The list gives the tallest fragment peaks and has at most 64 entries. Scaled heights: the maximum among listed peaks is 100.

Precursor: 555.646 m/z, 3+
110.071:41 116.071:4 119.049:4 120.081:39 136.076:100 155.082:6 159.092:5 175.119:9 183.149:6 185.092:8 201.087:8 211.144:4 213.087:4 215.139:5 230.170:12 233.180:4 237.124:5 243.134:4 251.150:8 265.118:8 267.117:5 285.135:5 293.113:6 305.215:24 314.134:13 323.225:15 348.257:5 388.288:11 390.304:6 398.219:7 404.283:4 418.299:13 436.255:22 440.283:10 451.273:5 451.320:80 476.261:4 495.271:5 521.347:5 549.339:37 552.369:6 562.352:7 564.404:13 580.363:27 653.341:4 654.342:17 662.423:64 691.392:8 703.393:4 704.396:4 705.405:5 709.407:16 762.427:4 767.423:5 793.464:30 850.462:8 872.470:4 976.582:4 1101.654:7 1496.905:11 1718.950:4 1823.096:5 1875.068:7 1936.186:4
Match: [+304.2071]-MILMYEEK[+304.2071] (99%)
Chemical formula: C63[13C]14H127N11[15N]4O20S2; Calculated monoisotopic mass: 1663.9174 Da; Intensity explained: 53%; Bond coverage: 7 of 7; Observed mass: 1663.916 Da
Assignments:
136.076: Y immonium
451.320: y1
662.423: b3
549.339: b2
793.464: b4
580.363: y2
305.215: cleaved tag
436.255: b1
709.407: y3
691.392: y3-H2O
265.118: int. YE-CO
562.352: y2-H2O
293.113: int. YE
521.347: a2
872.470: y4

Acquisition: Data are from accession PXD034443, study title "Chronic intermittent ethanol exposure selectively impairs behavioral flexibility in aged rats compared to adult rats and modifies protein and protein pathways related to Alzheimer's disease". The sample derives from Rattus norvegicus. Recorded for this sample: material: hippocampus; time: young adult (8 weeks old at start); tmt mix: ethanol gavage and water gavage rats; fraction: 10. The sample was digested using trypsin. Mass spectrometer used: Q Exactive HF.